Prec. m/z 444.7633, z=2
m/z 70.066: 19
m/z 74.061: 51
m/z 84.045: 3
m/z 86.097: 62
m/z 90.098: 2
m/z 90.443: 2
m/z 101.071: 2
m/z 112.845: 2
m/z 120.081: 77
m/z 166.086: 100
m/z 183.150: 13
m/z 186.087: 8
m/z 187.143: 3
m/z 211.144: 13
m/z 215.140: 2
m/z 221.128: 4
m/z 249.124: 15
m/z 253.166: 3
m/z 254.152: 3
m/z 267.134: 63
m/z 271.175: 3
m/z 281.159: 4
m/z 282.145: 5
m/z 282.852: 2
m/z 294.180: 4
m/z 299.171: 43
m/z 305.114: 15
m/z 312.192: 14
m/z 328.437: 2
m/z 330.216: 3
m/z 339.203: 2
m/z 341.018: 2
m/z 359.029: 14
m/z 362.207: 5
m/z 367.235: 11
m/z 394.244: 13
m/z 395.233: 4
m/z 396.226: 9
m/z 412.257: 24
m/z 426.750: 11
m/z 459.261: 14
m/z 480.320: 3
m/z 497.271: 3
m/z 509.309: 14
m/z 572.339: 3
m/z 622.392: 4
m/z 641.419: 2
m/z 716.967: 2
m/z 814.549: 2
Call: QGILPLTF - 99%
Chemical formula: C43H69N9O11 | Error: +0.4 ppm | Intensity explained: 85% | Backbone bonds with an ion: 6 of 7 | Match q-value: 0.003 | Protein match: Aconitate hydratase, mitochondrial (PSYICH_LOCUS15597, A0A9P0GMS2) | Location: 708-715 | Precursor neutral mass: 887.512 Da | Order not shown by the fragments: Q1-G2
Assigned peaks: {"70.066": "P immonium", "74.061": "T immonium", "84.045": "Q-NH3 immonium", "86.097": "L/I immonium", "101.071": "a1", "120.081": "F immonium", "166.086": "y1", "183.150": "LP-CO internal", "186.087": "b2", "187.143": "LT-CO internal", "211.144": "LP internal", "215.140": "LT internal", "249.124": "y2-H2O", "267.134": "y2", "271.175": "a3", "281.159": "b3-H2O", "282.145": "b3-NH3", "294.180": "PLT-H2O internal", "299.171": "b3", "312.192": "PLT internal", "362.207": "y3-H2O", "394.244": "b4-H2O", "395.233": "b4-NH3", "412.257": "b4", "459.261": "y4-H2O", "509.309": "b5", "572.339": "y5-H2O", "622.392": "b6"}

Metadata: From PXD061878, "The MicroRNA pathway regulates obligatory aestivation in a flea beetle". This sample is of Psylliodes chrysocephalus origin. Experimental condition: material: whole body, adult females (pool of 4). The digestion used trypsin. Fragmentation by HCD; spectra measured on Q Exactive.